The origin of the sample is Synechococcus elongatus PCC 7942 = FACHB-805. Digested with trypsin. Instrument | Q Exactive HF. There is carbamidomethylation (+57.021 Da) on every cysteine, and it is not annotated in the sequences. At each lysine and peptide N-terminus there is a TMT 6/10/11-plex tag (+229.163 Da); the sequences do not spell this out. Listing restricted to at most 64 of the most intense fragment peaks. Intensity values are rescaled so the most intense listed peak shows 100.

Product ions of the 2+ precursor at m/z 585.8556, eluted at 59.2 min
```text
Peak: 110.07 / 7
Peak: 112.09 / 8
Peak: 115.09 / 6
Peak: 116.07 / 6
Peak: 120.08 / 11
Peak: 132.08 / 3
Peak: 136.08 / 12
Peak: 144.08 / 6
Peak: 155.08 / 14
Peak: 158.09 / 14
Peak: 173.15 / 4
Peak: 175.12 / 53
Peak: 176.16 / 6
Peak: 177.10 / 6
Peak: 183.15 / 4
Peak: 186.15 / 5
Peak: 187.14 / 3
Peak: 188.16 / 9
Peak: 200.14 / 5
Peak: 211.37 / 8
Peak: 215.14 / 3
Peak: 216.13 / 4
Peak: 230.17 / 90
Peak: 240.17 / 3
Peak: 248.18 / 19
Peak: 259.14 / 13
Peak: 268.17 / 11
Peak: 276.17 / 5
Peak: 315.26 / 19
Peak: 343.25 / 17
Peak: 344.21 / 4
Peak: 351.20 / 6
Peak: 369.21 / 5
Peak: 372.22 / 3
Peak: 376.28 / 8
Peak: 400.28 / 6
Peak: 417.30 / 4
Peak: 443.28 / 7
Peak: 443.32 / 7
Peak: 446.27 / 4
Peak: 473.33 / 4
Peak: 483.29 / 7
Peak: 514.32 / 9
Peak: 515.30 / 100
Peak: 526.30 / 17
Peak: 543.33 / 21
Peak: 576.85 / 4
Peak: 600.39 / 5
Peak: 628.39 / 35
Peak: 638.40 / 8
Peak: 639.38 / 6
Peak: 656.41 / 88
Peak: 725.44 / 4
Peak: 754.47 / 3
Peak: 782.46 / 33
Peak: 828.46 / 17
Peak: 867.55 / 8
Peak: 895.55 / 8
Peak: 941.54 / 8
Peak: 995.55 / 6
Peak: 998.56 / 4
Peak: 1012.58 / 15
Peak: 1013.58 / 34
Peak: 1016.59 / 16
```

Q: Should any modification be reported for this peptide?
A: No, there is none to report.

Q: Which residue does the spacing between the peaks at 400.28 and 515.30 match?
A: The gap is 115.02, which matches aspartate (D), residue mass 115.03.

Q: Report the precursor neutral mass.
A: Neutral mass = 2 × (m/z − 1.00728) = 1169.697 Da.

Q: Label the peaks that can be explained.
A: 175.12 -> y1 +R; 276.17 -> y2 +T; 446.27 -> y4 +GL; 543.33 -> y5 +P; 656.41 -> y6 +L; 828.46 -> y8 +GD; 343.25 -> b1 +L; 400.28 -> b2 +G; 515.30 -> b3 +D; 628.39 -> b4 +L; 725.44 -> b5 +P; 782.46 -> b6 +G; 895.55 -> b7 +L; 158.09 -> y1-NH3; 259.14 -> y2-NH3; 372.22 -> y3-NH3; 526.30 -> y5-NH3; 638.40 -> y6-H2O; 639.38 -> y6-NH3; 315.26 -> a1; 600.39 -> a4; 754.47 -> a6; 867.55 -> a7; 576.85 -> p-H2O++; 155.08 -> internal-PG; 187.14 -> internal-LT-CO; 215.14 -> internal-LT; 268.17 -> internal-LPG; 369.21 -> internal-PGLT; 112.09 -> Imm-R-NH3; 230.17 -> tag ion

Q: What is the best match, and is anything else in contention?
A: LGDLPGLTR (prob. 99%)